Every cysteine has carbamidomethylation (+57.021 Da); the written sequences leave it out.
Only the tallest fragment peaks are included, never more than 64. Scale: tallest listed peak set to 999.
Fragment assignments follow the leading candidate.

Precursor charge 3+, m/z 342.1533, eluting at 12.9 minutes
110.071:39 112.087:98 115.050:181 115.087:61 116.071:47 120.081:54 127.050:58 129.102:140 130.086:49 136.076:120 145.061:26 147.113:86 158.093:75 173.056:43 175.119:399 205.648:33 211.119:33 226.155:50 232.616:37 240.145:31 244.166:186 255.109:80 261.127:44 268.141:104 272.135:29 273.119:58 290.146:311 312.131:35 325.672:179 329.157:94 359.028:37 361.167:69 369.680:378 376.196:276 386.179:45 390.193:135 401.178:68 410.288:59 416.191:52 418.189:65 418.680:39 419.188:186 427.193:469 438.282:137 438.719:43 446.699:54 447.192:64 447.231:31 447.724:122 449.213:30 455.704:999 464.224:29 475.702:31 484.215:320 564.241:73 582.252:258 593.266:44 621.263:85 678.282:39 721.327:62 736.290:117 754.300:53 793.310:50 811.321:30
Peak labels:
455.704: y7²⁺
427.193: y6²⁺
175.119: y1
369.680: y5²⁺
484.215: y8²⁺
290.146: y2
582.252: y4
419.188: y3
115.050: b2
136.076: Imm-Y
112.087: Imm-R-NH3
329.157: internal-GDR
158.093: y1-NH3
564.241: y4-H2O
361.167: y5-NH3²⁺
401.178: y3-H2O
418.189: y6-H2O²⁺
447.192: y7-NH3²⁺
721.327: y5-NH3
273.119: y2-NH3
446.699: y7-H2O²⁺
386.179: internal-GGDR
173.056: internal-GD
418.680: y6-NH3²⁺
475.702: y8-NH3²⁺
449.213: internal-RYE
272.135: y2-H2O
145.061: internal-GD-CO
Hits:
1. GGGDRYEDR (confidence 0.99)
Modifications: none | Chemical formula: C40H61N15O17 | Mass error: +1.1 ppm | Intensity explained: 63% | Bond coverage: 8 of 8 | Observed mass: 1023.438 Da | Residues the ladder does not order: none

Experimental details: The material is from Homo sapiens. Experimental condition: clinical group: histologically normal; time: adult; material: natural killer cells; extract: SDS-PAGE gel protein fractionation; method: gel fractionation, LTQ Orbitrap Elite; fraction: 10. The digestion used trypsin. Tandem mass spectra were obtained by HCD.